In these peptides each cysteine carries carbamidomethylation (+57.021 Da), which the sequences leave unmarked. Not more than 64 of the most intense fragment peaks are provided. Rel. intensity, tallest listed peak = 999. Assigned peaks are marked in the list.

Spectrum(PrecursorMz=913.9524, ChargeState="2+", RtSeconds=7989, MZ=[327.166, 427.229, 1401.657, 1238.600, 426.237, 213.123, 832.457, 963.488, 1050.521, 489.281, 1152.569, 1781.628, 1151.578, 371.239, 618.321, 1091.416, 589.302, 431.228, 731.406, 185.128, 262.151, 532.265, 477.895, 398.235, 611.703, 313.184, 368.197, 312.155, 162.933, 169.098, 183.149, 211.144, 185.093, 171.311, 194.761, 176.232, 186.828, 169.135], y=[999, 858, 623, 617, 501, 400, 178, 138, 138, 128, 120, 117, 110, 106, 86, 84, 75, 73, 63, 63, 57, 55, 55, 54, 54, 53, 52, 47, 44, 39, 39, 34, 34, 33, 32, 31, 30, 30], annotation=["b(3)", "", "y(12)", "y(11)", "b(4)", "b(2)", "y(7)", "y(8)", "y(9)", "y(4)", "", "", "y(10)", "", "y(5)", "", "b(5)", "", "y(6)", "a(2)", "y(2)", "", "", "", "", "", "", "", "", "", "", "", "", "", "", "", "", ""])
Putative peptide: [Acetyl]-AVNVYSTSMTIENLSR
Certainty: 0.99
Not ruled out: none
PTMs: acetylation on the N-terminus; Formula: C77H127N21O28S; Intensity explained: 67%; Bonds covered: 12 of 15; Measured neutral mass: 1825.890 Da; Residues whose order the peaks leave open: A1-V2, N13-L14, S15-R16

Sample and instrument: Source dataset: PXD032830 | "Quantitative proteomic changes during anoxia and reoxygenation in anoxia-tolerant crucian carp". Sample details: organism: Carassius carassius. Digestion was done with trypsin. The spectra were recorded on Q Exactive.